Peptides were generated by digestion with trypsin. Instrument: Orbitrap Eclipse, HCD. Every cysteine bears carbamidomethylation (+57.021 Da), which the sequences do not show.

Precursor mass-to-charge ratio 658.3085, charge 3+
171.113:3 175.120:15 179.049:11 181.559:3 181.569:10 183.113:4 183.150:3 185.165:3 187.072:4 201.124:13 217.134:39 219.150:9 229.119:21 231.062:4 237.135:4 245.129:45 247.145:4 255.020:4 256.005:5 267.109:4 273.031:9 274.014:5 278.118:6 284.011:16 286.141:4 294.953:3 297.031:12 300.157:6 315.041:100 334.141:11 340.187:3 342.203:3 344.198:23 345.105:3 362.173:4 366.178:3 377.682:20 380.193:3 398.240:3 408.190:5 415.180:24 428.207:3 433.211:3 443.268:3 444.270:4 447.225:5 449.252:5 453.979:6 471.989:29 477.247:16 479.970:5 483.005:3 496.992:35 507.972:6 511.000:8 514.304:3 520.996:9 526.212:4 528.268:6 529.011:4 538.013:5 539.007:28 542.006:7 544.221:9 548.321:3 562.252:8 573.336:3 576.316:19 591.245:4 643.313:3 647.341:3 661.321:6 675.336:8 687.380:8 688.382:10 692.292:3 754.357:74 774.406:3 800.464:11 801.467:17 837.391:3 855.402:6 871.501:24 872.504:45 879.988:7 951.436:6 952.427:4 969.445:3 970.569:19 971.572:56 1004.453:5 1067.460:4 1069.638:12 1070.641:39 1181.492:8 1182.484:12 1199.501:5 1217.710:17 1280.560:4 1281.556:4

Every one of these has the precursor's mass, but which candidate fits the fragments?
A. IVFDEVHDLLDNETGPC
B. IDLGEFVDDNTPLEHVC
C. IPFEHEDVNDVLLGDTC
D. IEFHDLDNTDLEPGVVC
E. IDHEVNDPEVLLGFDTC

B, i.e. IDLGEFVDDNTPLEHVC.

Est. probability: 0.99
Ion assignments:
179.049: y1
278.118: y2
415.180: y3
544.221: y4
754.357: y6
377.682: y6²⁺
855.402: y7
428.207: y7²⁺
969.445: y8
1199.501: y10
229.119: b2
342.203: b3
528.268: b5
675.336: b6
774.406: b7
1004.453: b9
526.212: y4-H2O
837.391: y7-H2O
951.436: y8-H2O
952.427: y8-NH3
1181.492: y10-H2O
1182.484: y10-NH3
591.245: y10-H2O²⁺
1280.560: y11-H2O
1281.556: y11-NH3
201.124: a2
647.341: a6
286.141: int(DLG)
300.157: int(LGE)
334.141: int(GEF)
340.187: int(PLE)
345.105: int(DDN)
362.173: int(FVD)
366.178: int(EHV)
380.193: int(LEH)
433.211: int(GEFV)
447.225: int(LGEF)
477.247: int(PLEH)
576.316: int(PLEHV)